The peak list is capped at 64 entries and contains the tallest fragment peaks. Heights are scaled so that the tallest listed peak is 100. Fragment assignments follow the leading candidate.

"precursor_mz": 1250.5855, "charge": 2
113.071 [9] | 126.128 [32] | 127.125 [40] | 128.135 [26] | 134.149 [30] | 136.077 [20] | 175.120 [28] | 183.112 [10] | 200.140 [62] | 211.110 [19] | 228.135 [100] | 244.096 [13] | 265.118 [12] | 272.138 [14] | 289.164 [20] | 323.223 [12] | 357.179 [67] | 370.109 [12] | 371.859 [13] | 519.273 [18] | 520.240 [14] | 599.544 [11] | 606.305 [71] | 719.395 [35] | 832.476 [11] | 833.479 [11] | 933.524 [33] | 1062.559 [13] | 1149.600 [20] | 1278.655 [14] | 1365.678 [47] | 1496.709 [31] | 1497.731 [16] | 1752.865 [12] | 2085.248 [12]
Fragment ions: y1 at 175.12, y2 at 289.16, y4 at 519.27, y5 at 606.31, y6 at 719.40, y7 at 832.48, y8 at 933.52, y9 at 1062.56, y10 at 1149.60, y11 at 1278.66, y12 at 1365.68, y13 at 1496.71, b2 at 228.14, b3 at 357.18, b4 at 520.24, y2-NH3 at 272.14, b2-NH3 at 211.11, a2 at 200.14, int(DQ) at 244.10, immonium Y at 136.08, y7 M+1 at 833.48
Assignment: NLEYLDQQMSESETLISMVNR - 90%
Molecular formula: C104H170N28O39S2
Precursor mass error: -2.3 ppm
Intensity explained: 73%
Backbone bonds with an ion: 15 of 20
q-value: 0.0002
Observed mass: 2499.156 Da

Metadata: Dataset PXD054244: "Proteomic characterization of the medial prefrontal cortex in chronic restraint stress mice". Source organism: Mus musculus. Protein digestion was performed with trypsin. Spectra were acquired on Orbitrap Fusion Lumos.